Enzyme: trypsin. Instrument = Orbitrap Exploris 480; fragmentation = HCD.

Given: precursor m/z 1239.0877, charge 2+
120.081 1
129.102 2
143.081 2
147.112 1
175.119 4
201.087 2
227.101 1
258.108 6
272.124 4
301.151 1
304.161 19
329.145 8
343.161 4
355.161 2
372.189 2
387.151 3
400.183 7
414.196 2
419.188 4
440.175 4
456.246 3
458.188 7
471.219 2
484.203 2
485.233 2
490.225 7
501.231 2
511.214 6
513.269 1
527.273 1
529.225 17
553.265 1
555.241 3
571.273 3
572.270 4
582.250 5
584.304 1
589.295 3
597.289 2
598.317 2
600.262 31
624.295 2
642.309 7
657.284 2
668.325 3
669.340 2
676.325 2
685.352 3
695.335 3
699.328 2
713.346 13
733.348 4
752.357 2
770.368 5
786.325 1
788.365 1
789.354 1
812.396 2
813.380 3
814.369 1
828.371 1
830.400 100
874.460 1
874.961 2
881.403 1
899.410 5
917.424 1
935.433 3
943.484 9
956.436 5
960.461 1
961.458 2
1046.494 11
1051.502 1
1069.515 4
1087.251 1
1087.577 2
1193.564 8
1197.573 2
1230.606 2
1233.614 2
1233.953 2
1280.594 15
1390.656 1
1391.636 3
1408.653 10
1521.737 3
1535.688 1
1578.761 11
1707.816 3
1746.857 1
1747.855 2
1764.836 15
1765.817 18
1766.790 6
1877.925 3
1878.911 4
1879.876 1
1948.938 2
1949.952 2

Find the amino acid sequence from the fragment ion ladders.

The precursor at m/z 1239.0877, charge 2+, has a neutral mass of 2476.161 Da.

From the C-terminus, the y series, with water plus one proton (19.018) as its origin:
y1 175.119: +156.101 = R
y2 304.161: +129.042 = E
y3 419.188: +115.027 = D
y4 490.225: +71.037 = A
y5 589.295: +99.070 = V
y6 676.325: +87.030 = S
y7 733.348: +57.023 = G
y8 830.400: +97.052 = P
y9 943.484: +113.084 = L/I
y10 1046.494: +103.010 = C
y11 1193.564: +147.070 = F
y12 1280.594: +87.030 = S
y13 1408.653: +128.059 = Q
y14 1521.737: +113.084 = L/I
y15 1578.761: +57.024 = G
y ion 1764.836: +186.075 = a mass that would fit W, or A + D, or E + G
y ion 1948.938: +184.102 = a mass that would fit A + L/I, or P + S
Gap from the last y ion to MH+: 528.23 = unidentified residues

From a start of one proton (1.007), the b ions read from the N-terminal end:
b2 143.081: +142.074 = possibly A + A
b3 258.108: +115.027 = D
b4 329.145: +71.037 = A
b5 400.183: +71.038 = A
b6 529.225: +129.042 = E
b7 600.262: +71.037 = A
b8 713.346: +113.084 = L/I
b9 770.368: +57.022 = G
b10 899.410: +129.042 = E
b11 956.436: +57.026 = G
b12 1069.515: +113.079 = L/I
b13 1197.573: +128.058 = Q

Sequence with mass gaps: [gap 142.074]DAAEALGEGLQSFCLPGSVADER. Read L as L or I.

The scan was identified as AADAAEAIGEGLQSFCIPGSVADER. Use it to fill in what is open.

The gap of 142.074 is AA, calculated 142.074.
The whole peptide comes to 2476.154 Da, against 2476.161 measured.

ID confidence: confident, 99%
Explained peaks: 120.08 = immonium F, 143.08 = b2, 175.12 = y1, 201.09 = internal AE, 258.11 = b3, 272.12 = internal AAE, 301.15 = a4, 304.16 = y2, 329.15 = b4, 343.16 = internal AAEA, 372.19 = a5, 387.15 = internal DAAE, 400.18 = b5, 419.19 = y3, 490.23 = y4, 501.23 = a6, 511.21 = b6-H2O, 529.23 = b6, 572.27 = y5-NH3, 582.25 = b7-H2O, 589.30 = y5, 600.26 = b7, 676.33 = y6, 685.35 = a8, 695.34 = b8-H2O, 713.35 = b8, 733.35 = y7, 752.36 = b9-H2O, 770.37 = b9, 812.40 = y8-H2O, 813.38 = y8-NH3, 830.40 = y8, 881.40 = b10-H2O, 899.41 = b10, 943.48 = y9, 956.44 = b11, 1046.49 = y10, 1051.50 = b12-H2O, 1069.52 = b12, 1193.56 = y11, 1197.57 = b13, 1280.59 = y12, 1391.64 = y13-NH3, 1408.65 = y13, 1521.74 = y14, 1578.76 = y15, 1764.84 = y17, 1948.94 = y19, 1949.95 = y19 13C